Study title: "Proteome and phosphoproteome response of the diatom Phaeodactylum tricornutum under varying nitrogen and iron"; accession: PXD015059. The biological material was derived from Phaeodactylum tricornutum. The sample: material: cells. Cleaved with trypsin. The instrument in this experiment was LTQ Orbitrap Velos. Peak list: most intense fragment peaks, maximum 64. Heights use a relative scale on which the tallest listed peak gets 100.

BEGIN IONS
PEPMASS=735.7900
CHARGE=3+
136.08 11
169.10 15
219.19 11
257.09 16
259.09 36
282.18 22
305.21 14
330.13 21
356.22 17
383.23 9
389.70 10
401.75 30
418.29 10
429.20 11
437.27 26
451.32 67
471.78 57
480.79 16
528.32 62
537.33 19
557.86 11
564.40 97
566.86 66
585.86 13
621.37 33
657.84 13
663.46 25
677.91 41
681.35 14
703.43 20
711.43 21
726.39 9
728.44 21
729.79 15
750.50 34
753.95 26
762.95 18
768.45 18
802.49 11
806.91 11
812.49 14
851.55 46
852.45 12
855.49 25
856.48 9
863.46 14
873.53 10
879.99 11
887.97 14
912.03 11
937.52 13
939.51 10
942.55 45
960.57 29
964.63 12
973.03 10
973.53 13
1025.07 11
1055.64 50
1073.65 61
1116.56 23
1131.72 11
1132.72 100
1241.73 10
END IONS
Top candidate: (+304.21)-AVDIVASLPALTSVLK(+304.21)
P(correct): 99%
PTMs: an iTRAQ 8-plex tag on the N-terminus and an iTRAQ 8-plex tag on K16 | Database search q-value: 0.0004 | Organism: Phaeodactylum tricornutum | Residues whose order the peaks leave open: A1-I4, P9-A10
Labelled peaks:
451.32  y(1)
564.40  y(2)
663.46  y(3)
750.50  y(4)
851.55  y(5)
964.63  y(6)
1132.72  y(8)
566.86  y(8)++
703.43  b(4)
802.49  b(5)
873.53  b(6)
960.57  b(7)
1073.65  b(8)
1241.73  b(10)
557.86  y(8)-H2O++
942.55  b(7)-H2O
1055.64  b(8)-H2O
729.79  precursor-H2O+++
169.10  PA internal
282.18  LPA internal
383.23  PALT internal